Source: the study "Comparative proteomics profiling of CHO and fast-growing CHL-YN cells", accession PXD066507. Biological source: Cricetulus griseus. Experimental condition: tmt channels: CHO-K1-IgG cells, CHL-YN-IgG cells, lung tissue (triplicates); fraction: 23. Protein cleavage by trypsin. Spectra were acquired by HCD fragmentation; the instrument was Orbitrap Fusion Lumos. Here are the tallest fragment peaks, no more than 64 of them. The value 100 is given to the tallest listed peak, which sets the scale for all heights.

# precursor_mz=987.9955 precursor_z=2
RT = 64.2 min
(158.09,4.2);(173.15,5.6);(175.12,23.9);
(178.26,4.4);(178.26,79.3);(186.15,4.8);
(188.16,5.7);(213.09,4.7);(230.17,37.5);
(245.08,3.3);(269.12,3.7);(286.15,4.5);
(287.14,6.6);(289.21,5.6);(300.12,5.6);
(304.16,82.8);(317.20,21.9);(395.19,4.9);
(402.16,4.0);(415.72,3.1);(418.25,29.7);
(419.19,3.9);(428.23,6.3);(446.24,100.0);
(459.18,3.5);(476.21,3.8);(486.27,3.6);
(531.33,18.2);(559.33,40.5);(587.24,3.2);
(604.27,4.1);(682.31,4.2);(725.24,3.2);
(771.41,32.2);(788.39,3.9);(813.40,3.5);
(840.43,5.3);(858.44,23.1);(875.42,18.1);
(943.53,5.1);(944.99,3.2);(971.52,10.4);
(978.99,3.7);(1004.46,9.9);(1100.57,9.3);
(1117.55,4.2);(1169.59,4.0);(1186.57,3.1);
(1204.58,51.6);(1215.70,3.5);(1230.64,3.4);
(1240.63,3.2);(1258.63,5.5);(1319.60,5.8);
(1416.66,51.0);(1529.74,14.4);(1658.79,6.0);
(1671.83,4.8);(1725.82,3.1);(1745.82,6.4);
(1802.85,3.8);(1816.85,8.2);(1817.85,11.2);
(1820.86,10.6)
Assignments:
y1 +R 175.12
y2 +E 304.16
y3 +D 419.19
y4 +G 476.21
y5 +Q 604.27
y7 +AL 788.39
y8 +S 875.42
y9 +E 1004.46
y10 +I 1117.55
y11 +S 1204.58
y12 +D 1319.60
y13 +P 1416.66
y14 +L 1529.74
y15 +E 1658.79
b1 +[TMT6plex]-S 317.20
b2 +E 446.24
b3 +L 559.33
b5 +PD 771.41
b6 +S 858.44
b7 +I 971.52
b8 +E 1100.57
b10 +SA 1258.63
b14 1671.83
y1-NH3 158.09
y2-H2O 286.15
y2-NH3 287.14
y3-NH3 402.16
y4-NH3 459.18
y5-NH3 587.24
y11-H2O 1186.57
b2-H2O 428.23
b6-H2O 840.43
b9-H2O 1169.59
b10-H2O 1240.63
a1 289.21
a2 418.25
a3 531.33
a7 943.53
a10 1230.64
precursor-H2O^2+ 978.99
int. PD 213.09
int. DE 245.08
int. PDS 300.12
intact tag 230.17
Assignment: [TMT6plex]-SELPDSIESALQGDER 99%
Elemental formula: C79[13C]4H136N21[15N]O33; Calculated mass: 1973.9745 Da; Error: +1.0 ppm; Bonds covered: 15 of 15; Measured neutral mass: 1973.976 Da; Stretches of unproven order: none